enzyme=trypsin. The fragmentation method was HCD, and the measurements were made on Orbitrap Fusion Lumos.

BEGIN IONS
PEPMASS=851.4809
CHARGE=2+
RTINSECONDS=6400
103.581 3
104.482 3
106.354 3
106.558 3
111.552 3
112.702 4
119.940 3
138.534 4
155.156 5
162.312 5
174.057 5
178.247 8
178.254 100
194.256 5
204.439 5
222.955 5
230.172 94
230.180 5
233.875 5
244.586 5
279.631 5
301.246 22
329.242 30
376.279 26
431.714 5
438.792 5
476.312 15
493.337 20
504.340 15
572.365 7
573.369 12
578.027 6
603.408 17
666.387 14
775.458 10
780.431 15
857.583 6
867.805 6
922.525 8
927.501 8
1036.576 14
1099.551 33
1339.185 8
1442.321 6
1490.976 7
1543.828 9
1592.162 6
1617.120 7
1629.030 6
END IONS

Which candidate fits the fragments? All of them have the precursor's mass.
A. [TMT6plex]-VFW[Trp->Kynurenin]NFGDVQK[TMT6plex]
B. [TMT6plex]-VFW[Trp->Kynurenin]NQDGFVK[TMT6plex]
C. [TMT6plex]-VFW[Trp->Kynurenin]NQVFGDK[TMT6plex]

[TMT6plex]-VFW[Trp->Kynurenin]NFGDVQK[TMT6plex], listed as A. Matched b and y ions: 12 for A, 7 for B and 7 for C.

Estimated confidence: probable
Peaks accounted for:
m/z 376.279: y(1)
m/z 504.340: y(2)
m/z 603.408: y(3)
m/z 775.458: y(5)
m/z 922.525: y(6)
m/z 1036.576: y(7)
m/z 329.242: b(1)
m/z 476.312: b(2)
m/z 666.387: b(3)
m/z 780.431: b(4)
m/z 927.501: b(5)
m/z 1099.551: b(7)
m/z 301.246: a(1)
m/z 230.172: cleaved tag